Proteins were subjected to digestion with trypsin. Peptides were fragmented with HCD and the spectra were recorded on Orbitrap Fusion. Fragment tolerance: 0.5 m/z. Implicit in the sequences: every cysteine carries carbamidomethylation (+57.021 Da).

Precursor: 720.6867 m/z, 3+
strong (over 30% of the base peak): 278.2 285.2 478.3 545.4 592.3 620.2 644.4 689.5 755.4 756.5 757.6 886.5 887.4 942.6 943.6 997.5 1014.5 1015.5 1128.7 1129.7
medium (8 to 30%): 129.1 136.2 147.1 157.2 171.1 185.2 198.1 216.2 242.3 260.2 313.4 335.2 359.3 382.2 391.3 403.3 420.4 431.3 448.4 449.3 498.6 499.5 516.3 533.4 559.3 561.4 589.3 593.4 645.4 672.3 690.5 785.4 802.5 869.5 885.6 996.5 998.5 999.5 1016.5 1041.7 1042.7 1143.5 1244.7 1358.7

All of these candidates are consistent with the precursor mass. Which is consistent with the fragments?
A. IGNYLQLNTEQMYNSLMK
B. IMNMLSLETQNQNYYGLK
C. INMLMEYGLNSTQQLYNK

It is A, IGNYLQLNTEQMYNSLMK.

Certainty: very strong
Matched peaks: {"y1": 147.1, "y2": 278.2, "y3": 391.3, "y4": 478.3, "y5": 592.3, "y6": 755.4, "y7": 886.5, "y8": 1014.5, "y9": 1143.5, "y10": 1244.7, "y11": 1358.7, "b2": 171.1, "b3": 285.2, "b4": 448.4, "b5": 561.4, "b6": 689.5, "b7": 802.5, "b15++": 885.6, "y1-H2O": 129.1, "y2-H2O": 260.2, "y7-NH3": 869.5, "y8-H2O": 996.5, "b4-NH3": 431.3, "b6-NH3": 672.3, "a4": 420.4, "a5": 533.4, "Y immonium": 136.2, "y5 isotope": 593.4, "b6 isotope": 690.5, "y6 isotope": 756.5, "y7 isotope": 887.4, "y8 isotope": 1015.5}